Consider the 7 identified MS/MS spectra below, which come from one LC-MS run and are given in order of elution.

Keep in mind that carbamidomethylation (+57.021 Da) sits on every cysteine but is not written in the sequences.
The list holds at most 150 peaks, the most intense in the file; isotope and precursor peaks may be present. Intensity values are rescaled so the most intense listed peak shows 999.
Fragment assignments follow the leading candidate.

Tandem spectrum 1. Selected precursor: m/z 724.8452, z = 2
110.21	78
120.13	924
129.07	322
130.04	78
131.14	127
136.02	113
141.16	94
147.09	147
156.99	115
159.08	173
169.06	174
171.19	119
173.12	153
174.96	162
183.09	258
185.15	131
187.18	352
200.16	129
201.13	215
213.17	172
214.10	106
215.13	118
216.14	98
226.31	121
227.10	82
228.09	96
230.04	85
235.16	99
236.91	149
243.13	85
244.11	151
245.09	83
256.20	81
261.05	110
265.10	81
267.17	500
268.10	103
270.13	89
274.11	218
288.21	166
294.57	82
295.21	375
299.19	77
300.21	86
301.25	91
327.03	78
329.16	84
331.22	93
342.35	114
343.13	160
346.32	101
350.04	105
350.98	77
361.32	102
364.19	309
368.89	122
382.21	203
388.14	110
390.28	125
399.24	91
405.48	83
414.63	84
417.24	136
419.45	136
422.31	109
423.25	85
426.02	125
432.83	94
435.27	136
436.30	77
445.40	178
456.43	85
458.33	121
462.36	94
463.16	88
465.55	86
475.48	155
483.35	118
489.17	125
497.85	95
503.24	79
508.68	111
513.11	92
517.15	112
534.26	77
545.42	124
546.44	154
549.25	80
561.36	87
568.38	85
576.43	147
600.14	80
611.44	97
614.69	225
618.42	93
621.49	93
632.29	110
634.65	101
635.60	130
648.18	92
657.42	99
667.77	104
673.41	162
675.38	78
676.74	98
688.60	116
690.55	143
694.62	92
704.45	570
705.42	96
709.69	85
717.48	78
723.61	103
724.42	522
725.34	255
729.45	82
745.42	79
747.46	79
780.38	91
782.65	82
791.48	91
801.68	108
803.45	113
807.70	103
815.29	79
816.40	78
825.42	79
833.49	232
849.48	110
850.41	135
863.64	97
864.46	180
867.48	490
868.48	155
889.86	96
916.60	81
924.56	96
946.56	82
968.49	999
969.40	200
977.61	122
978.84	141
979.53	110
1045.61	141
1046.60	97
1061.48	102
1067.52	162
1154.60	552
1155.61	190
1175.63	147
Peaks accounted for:
361.32  y3 +GER
462.36  y4 +T
576.43  y5 +N
704.45  y7 +GA
867.48  y8 +Y
968.49  y9 +T
1067.52  y10 +V
534.26  y10++
1154.60  y11 +S
295.21  b2 +FF
382.21  b3 +S
745.42  b6 +VTY
849.48  y8-H2O
364.19  b3-H2O
267.17  a2
717.48  a6
705.42  y7 M+1
868.48  y8 M+1
969.40  y9 M+1
1155.61  y11 M+1
Candidates, best first:
1. FFSVTYGANTGER (firm)
Molecular formula: C65H93N17O21
Error: +1.8 ppm
Cleavages seen: 8 of 12
Order not fixed by the main ion series: G7-A8, G11-R13

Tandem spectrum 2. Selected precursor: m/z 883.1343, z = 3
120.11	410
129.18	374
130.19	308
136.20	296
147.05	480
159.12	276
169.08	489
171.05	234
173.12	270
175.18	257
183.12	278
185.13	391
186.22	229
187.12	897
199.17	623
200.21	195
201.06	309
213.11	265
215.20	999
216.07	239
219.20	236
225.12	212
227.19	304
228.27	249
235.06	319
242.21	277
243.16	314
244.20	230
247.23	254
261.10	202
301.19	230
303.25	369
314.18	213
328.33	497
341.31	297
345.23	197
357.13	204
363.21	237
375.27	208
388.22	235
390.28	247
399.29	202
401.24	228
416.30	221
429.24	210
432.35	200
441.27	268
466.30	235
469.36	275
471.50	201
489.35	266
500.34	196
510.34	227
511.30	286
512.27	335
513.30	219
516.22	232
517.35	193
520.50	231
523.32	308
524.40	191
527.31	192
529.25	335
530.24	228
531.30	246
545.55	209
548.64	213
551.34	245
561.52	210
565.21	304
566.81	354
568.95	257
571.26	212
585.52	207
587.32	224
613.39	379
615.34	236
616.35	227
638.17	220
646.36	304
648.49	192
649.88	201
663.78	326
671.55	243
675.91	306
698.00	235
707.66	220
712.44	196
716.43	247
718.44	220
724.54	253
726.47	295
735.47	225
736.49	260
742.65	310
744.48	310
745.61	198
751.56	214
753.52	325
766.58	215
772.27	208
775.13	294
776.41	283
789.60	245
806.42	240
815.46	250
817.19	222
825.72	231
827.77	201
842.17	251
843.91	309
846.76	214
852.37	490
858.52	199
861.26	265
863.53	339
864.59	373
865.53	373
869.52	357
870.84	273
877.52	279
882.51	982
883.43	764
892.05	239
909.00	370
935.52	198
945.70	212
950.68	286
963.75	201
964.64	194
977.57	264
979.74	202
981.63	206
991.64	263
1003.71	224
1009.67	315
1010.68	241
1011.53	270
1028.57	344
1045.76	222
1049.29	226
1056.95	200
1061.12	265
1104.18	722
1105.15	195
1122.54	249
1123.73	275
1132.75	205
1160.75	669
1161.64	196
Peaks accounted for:
147.05  y1 +K
432.35  y4 +TIA
489.35  y5 +G
861.26  y16++
1104.18  y21++
1160.75  y22++ +I
215.20  b2 +TL
328.33  b3 +I
441.27  b4 +I
129.18  y1-H2O
187.12  a2
716.43  y7 or y13++
Candidates, best first:
1. TLIISDNGIGMTKEDTIENLGTIAK (good)
Molecular formula: C113H195N29O41S
Error: +0.9 ppm
Cleavages seen: 7 of 24
Order not fixed by the main ion series: T1-L2, S5-I9, G10-L20, T22-A24

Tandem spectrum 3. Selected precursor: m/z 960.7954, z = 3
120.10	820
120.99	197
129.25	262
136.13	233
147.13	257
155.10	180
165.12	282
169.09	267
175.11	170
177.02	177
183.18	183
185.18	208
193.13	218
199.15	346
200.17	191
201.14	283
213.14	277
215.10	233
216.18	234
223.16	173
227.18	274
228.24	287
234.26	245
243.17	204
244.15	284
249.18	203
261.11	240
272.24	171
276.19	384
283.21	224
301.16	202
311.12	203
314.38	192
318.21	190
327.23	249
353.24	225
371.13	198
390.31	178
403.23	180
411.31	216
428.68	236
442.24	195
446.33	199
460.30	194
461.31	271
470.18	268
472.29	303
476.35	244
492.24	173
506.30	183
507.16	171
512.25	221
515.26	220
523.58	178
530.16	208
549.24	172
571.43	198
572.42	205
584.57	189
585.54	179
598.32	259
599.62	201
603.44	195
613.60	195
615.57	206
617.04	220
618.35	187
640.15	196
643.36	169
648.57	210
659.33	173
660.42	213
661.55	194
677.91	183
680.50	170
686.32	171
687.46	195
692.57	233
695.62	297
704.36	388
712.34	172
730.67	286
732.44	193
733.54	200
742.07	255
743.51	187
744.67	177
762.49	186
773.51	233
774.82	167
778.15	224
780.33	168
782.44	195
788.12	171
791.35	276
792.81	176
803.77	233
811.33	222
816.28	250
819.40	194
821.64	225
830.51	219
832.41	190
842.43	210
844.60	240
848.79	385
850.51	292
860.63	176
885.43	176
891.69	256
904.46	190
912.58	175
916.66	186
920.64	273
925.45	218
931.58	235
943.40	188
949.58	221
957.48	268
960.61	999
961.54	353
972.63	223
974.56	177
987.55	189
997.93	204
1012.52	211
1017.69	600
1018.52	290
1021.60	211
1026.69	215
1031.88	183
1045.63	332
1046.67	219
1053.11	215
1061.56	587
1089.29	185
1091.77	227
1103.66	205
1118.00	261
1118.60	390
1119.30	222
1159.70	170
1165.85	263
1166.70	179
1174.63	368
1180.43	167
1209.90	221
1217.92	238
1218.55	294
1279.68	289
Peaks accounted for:
147.13  y1 +K
234.26  y2 +S
461.31  y4 +NI
1021.60  y9
1017.69  y17++
1118.00  y19++ +NS
1174.63  y20++ +I
1218.55  y21++ +S
318.21  b3 +LGF
446.33  b4 +Q
780.33  b14++
987.55  b17++ +YHN
515.26  b5-H2O
904.46  y15++ or y23+++
120.10  imm F
136.13  imm Y
Candidates, best first:
1. LGFQSINSPEIEDEYHNFDALNISK (good)
Molecular formula: C128H190N32O44
Error: +1.0 ppm
Cleavages seen: 11 of 24
Order not fixed by the main ion series: L1-F3, N7-S8, P9-E14, Y15-H16, F18-L21, N22-I23

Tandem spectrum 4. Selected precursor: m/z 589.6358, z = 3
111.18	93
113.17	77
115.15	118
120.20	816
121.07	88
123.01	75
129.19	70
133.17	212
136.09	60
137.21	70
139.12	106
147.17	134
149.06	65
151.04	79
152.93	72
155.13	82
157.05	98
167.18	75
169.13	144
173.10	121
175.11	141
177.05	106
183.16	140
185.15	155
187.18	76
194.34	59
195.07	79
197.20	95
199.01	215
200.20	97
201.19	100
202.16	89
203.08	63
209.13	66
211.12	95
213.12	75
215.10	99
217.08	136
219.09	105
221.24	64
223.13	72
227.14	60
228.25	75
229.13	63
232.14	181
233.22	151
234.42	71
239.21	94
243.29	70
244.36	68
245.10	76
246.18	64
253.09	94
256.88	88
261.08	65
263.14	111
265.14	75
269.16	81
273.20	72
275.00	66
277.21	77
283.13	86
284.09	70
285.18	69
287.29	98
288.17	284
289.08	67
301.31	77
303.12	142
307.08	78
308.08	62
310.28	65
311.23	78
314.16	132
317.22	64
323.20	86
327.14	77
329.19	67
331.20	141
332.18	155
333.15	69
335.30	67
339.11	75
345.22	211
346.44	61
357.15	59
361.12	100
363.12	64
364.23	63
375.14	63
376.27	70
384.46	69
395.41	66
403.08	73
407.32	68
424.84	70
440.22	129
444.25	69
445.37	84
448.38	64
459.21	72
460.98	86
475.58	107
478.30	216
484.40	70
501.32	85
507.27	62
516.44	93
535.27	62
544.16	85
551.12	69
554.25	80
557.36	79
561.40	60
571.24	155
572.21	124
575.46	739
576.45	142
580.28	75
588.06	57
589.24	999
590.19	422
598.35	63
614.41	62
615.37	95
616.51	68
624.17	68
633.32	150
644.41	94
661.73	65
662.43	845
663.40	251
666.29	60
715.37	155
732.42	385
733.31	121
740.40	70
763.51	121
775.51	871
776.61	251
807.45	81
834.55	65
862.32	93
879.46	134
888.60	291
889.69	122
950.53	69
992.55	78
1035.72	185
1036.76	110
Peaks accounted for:
175.11  y1 +R
331.20  y3 +VG
478.30  y4 +F
575.46  y5 +P
288.17  y5++
662.43  y6 +S
775.51  y7 +I
888.60  y8 +L
1035.72  y9 +F
303.12  b3 +ACA
633.32  b6 +ESN
732.42  b7 +V
879.46  b8 +F
440.22  b8++
992.55  b9 +L
557.36  y5-H2O
644.41  y6-H2O
715.37  b7-NH3
232.14  b2 or y2
120.20  imm F
576.45  y5 M+1
663.40  y6 M+1
733.31  b7 M+1
776.61  y7 M+1
889.69  y8 M+1
1036.76  y9 M+1
Candidates, best first:
1. ACAESNVFLISPFVGR (firm)
Molecular formula: C79H123N21O23S
Error: +1.9 ppm
Cleavages seen: 10 of 15
Order not fixed by the main ion series: A1-A3, E4-N6, V14-G15

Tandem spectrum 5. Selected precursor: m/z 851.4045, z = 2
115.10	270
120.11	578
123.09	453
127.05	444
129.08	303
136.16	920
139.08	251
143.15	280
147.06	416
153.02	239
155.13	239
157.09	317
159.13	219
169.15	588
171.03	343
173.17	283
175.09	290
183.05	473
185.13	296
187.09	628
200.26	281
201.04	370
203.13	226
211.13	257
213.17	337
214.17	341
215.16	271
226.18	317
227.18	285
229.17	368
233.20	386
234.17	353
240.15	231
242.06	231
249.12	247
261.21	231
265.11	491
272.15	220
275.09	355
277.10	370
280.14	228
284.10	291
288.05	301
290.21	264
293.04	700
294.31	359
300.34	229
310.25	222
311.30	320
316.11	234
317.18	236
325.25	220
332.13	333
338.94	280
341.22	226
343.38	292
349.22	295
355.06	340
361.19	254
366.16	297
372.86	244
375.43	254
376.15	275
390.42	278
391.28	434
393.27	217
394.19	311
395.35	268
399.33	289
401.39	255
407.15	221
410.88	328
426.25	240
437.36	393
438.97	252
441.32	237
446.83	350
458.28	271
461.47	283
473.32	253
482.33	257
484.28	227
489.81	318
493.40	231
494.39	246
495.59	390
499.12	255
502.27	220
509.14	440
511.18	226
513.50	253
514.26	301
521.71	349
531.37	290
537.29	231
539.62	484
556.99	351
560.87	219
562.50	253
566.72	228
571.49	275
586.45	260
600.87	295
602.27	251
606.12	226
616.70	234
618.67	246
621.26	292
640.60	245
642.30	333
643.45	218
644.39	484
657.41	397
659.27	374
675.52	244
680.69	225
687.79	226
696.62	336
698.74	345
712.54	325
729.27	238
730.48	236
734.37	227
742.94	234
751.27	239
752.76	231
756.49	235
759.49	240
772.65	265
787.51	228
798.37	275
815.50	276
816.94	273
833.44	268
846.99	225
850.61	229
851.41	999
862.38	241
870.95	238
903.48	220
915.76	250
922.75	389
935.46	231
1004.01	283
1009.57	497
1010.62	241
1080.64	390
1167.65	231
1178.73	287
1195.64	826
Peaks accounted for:
147.06  y1 +K
391.28  y3 +LM
621.26  y5 +DD
734.37  y6 +I
862.38  y7 +Q
1009.57  y8 +F
1080.64  y9 +A
1195.64  y10 +D
394.19  b3 +YET
261.21  y2-NH3
376.15  b3-H2O
265.11  a2
366.16  a3
120.11  imm F
1010.62  y8 M+1
Candidates, best first:
1. YETIDAFQIDDLMK (firm)
Molecular formula: C76H116N16O26S
Error: -1.3 ppm
Cleavages seen: 9 of 13
Order not fixed by the main ion series: Y1-T3, L12-M13

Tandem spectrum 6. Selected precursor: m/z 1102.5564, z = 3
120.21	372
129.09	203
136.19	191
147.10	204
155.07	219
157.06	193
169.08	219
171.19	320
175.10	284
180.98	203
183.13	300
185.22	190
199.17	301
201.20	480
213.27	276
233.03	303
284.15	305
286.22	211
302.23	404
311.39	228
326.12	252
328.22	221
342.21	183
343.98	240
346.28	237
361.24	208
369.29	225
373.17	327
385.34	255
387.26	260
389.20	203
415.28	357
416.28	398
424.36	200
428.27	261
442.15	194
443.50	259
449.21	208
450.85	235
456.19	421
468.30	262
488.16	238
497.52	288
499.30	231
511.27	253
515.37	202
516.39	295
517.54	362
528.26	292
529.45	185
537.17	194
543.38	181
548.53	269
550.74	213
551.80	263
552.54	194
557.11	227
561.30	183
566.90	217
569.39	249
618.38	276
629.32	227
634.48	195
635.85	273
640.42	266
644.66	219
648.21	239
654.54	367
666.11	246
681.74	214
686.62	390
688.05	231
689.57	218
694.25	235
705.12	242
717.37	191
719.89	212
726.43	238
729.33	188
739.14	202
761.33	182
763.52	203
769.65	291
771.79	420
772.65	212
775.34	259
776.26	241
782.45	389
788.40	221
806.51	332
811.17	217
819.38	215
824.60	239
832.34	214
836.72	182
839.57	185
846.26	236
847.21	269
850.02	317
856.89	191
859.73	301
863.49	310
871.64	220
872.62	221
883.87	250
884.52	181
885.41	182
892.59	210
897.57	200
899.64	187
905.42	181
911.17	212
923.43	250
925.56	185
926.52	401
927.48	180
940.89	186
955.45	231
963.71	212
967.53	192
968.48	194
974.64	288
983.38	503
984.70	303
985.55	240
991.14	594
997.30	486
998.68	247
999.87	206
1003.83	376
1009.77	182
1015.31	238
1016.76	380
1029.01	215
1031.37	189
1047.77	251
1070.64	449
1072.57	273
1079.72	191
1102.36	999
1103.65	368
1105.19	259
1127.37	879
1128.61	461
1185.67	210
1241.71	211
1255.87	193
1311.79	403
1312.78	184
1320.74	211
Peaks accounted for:
175.10  y1 +R
548.53  y5
782.45  y7 +YA
926.52  y9 +GS
983.38  y10 +G
1070.64  y11 +S
1127.37  y12 +G
1311.79  y14 +AI
769.65  y16++ +LI
884.52  y18++ +DD
302.23  b3 +TSL
415.28  b4 +I
528.26  b5 +I
629.32  b6 +T
686.62  b7 +G
839.57  b9-H2O
136.19  imm Y
927.48  y9 M+1
Candidates, best first:
1. TSLIITGNGDVIQPEDDLIAIGSGGSYAQSSAR (good)
Molecular formula: C140H229N39O53
Error: +1.5 ppm
Cleavages seen: 15 of 32
Order not fixed by the main ion series: T1-L3, N8-E15, A20-I21, G25-S26, Y27-A28, Q29-A32

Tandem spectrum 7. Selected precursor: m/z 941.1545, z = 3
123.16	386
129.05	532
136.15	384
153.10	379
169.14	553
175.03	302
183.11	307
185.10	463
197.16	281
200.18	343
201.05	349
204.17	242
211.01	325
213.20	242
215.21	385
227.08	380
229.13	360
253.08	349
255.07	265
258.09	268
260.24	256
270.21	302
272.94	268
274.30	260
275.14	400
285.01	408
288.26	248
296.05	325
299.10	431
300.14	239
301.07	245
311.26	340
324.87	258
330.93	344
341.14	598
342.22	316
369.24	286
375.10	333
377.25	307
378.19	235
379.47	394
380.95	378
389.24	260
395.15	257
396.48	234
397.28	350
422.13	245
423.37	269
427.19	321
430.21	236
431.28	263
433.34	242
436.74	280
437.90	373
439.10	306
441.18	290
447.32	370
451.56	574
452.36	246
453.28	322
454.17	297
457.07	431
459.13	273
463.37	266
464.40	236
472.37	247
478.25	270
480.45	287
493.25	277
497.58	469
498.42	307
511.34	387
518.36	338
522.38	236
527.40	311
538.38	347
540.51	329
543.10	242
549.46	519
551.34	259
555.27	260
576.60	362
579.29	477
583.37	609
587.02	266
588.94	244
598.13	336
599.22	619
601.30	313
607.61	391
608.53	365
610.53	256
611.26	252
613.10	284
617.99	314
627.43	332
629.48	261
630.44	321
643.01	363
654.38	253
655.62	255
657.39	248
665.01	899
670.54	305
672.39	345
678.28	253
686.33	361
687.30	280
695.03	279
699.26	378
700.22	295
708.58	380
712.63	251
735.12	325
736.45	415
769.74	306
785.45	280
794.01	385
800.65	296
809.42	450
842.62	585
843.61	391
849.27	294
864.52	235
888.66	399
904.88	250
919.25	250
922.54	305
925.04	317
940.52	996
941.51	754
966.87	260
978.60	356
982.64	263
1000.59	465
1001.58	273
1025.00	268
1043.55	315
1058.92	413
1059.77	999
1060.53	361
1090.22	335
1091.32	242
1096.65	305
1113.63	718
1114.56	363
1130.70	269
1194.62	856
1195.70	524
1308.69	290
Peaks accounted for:
389.24  y3 +LEK
518.36  y4 +E
736.45  y6 +AM(ox)
978.60  y8 +EL
1194.62  y10 +SE
654.38  y11++ +I
200.18  b2 +KA
1000.59  b9
1113.63  b10 +L
665.01  b13++ +TGG
708.58  b14++ +S
922.54  b18++
1043.55  b20++ +EL
1001.58  b9 M+1
1114.56  b10 M+1
1195.70  y10 M+1
Candidates, best first:
1. KAMLQDISILTGGSVISEELAM(ox)ELEK (firm)
Molecular formula: C121H209N29O43S2
Error: -3.0 ppm
Cleavages seen: 11 of 25
Order not fixed by the main ion series: K1-A2, M3-I9, T11-G13, S17-E18, E19-L20, A21-M22, L24-K26

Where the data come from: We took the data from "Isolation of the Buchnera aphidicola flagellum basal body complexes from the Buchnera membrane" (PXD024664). Species: Buchnera aphidicola str. APS (Acyrthosiphon pisum). The sample: strain: APS (symbiont of Acyrthosiphon pisum); material: Buchnera cells isolated from pea aphids; host: Acyrthosiphon pisum line LSR1, 4th instar. The digesting enzyme was trypsin. The peptides were measured on Orbitrap Fusion. MS2 resolution: low (0.5 m/z tolerance).